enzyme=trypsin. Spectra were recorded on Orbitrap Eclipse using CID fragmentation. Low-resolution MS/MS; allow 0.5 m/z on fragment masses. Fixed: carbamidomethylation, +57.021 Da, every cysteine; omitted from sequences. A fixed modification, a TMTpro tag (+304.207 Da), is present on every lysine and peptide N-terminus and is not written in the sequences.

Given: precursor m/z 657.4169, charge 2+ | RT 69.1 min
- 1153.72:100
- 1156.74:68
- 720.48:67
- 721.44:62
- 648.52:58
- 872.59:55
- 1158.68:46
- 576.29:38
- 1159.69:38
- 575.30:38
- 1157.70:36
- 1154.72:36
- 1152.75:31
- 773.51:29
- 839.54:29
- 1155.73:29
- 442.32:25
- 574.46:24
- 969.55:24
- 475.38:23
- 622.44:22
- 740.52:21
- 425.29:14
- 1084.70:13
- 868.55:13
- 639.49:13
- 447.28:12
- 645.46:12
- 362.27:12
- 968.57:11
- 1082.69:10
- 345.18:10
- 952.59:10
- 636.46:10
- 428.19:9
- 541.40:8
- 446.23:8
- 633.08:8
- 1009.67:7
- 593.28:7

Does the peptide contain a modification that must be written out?
None.

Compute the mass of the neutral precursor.
Take the m/z, subtract 1.00728, multiply what remains by 2, and you get 1312.819 Da.

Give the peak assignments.
  345.18 y3 +LGR
  442.32 y4 +P
  541.40 y5 +V
  740.52 y7 +AQ
  839.54 y8 +V
  952.59 y9 +I
  362.27 b1 +G
  475.38 b2 +I
  574.46 b3 +V
  645.46 b4 +A
  773.51 b5 +Q
  872.59 b6 +V
  969.55 b7 +P
  1082.69 b8 +L
  425.29 y4-NH3
  447.28 a2
  648.52 prec-H2O++

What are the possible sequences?
- GIVAQVPLGR (confidence 0.99)

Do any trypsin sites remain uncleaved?
Zero.

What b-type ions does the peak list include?
b1, b2, b3, b4, b5, b6, b7 and b8.

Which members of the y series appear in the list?
y3, y4, y5, y7, y8 and y9.